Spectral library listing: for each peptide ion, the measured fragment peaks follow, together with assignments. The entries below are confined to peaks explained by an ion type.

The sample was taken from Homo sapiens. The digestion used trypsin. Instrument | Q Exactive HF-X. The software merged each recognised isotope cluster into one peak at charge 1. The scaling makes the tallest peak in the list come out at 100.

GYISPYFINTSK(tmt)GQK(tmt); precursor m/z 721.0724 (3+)
1. 101.071: 21 <imm. Q>
2. 136.076: 51 <imm. Y>
3. 193.098: 58 <a2>
4. 221.092: 39 <b2>
5. 230.171: 100 <cleaved tag>
6. 348.156: 15 <internal-SPY>
7. 376.276: 22 <y1>
8. 408.192: 25 <internal-PYF>
9. 561.357: 21 <y3>
10. 1005.649: 25 <y5>
11. 1106.696: 29 <y6>
12. 1220.739: 69 <y7>
13. 1333.824: 48 <y8>
14. 1480.893: 56 <y9>
15. 1643.956: 32 <y10>
16. 1741.009: 46 <y11>
17. 1828.043: 15 <y12>
Chance of being right: 99%